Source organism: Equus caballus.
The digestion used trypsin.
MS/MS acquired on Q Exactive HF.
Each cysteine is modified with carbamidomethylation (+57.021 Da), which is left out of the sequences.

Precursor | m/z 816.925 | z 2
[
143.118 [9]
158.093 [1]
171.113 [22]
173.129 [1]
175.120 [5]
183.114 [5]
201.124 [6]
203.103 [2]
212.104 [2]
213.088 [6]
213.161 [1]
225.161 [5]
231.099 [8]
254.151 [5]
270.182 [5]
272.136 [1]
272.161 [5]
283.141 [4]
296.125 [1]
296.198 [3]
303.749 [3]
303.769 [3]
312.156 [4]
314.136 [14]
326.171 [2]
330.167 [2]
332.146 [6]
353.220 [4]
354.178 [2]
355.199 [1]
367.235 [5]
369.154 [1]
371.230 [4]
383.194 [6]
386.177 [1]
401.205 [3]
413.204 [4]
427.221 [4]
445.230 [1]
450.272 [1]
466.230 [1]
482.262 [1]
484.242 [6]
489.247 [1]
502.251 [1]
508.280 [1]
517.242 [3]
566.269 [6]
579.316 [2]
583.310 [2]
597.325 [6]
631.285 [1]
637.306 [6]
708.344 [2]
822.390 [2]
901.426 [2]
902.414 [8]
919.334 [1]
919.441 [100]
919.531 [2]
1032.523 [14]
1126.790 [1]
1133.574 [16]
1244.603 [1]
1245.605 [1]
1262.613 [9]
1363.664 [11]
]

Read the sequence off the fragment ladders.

The 2+ precursor ion, m/z 816.925, has neutral mass 1631.835 Da.

Here is the y series, read from the C-terminus and starting from water plus a proton (19.018):
y1 175.120: +156.102 = R
y? 566.269: +391.149 = a stretch of undetermined residues
y? 637.306: +71.037 = A
y? 708.344: +71.038 = A
y? 822.390: +114.046 = N
y? 919.441: +97.051 = P
y? 1032.523: +113.082 = L/I
y? 1133.574: +101.051 = T
y? 1262.613: +129.039 = E
y? 1363.664: +101.051 = T
Mass difference, last y ion to MH+: 269.18 = tentatively L/I + R, order unknown

Take a proton (1.007) as the start and read the b series from the N-terminus:
b2 171.113: +170.106 = tentatively A + V, or G + L/I, order unknown
b3 270.182: +99.069 = V
b4 371.230: +101.048 = T

Together the steps give [170.106]VTETLPNAA[391.149]R, with each open stretch written as its mass. L is written for L/I.

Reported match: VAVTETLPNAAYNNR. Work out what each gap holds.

170.106 = VA (calculated 170.106)
391.149 = YNN (calculated 391.149)
The peptide's calculated mass is 1631.827 Da.

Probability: 99%
Fragment annotation: {"919.441": "y8", "171.113": "b2", "1133.574": "y10", "314.136": "internal TET-H2O", "1032.523": "y9", "1363.664": "y12", "1262.613": "y11", "143.118": "a2", "231.099": "internal TE", "902.414": "y8-NH3", "566.269": "y4", "201.124": "internal VT", "637.306": "y5", "332.146": "internal TET", "213.088": "internal TE-H2O", "272.161": "internal AVT", "254.151": "internal AVT-H2O", "270.182": "b3", "175.120": "y1", "183.114": "internal VT-H2O", "283.141": "internal PNA", "312.156": "internal VTE-H2O", "371.230": "b4", "353.220": "b4-H2O", "517.242": "internal PNAAY", "401.205": "internal AVTE", "354.178": "internal PNAA", "330.167": "internal VTE", "212.104": "internal PN", "583.310": "b6-H2O", "708.344": "y6", "822.390": "y7", "203.103": "internal TE-CO", "482.262": "b5-H2O", "1245.605": "y11-H2O M+1", "272.136": "y2-NH3", "158.093": "y1-NH3", "173.129": "internal VT-CO", "1244.603": "y11-H2O", "386.177": "y3-NH3", "445.230": "internal TETL", "631.285": "internal PNAAYN"}